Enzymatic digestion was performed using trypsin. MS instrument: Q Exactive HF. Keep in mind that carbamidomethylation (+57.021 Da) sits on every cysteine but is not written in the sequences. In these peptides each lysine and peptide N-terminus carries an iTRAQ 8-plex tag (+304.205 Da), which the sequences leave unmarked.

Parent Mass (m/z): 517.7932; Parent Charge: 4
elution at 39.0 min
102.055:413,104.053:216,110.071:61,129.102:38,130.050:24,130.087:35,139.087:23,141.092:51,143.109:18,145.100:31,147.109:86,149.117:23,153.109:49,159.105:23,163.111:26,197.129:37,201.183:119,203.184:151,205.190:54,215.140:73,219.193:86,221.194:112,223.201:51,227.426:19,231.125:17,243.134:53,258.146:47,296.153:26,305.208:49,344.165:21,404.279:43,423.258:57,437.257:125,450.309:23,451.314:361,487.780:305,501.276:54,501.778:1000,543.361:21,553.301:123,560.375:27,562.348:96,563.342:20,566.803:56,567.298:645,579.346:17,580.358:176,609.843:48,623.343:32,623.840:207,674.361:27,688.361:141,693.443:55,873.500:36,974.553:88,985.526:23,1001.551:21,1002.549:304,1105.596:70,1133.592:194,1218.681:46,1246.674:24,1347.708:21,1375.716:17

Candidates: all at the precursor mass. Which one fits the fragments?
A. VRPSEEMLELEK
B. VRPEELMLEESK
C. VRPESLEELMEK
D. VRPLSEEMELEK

Option A, VRPSEEMLELEK.

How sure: 0.99
Ions assigned: 451.31: y_1; 580.36: y_2; 693.44: y_3; 404.28: b_1; 560.38: b_2; 873.50: b_5; 437.26: b_5²⁺; 1002.55: b_6; 501.78: b_6²⁺; 1133.59: b_7; 567.30: b_7²⁺; 1246.67: b_8; 623.84: b_8²⁺; 1375.72: b_9; 688.36: b_9²⁺; 562.35: y_2-H2O; 985.53: b_6-NH3; 974.55: a_6; 1105.60: a_7; 1218.68: a_8; 215.14: int LE-CO; 243.13: int LE; 102.06: imm(E); 104.05: imm(M)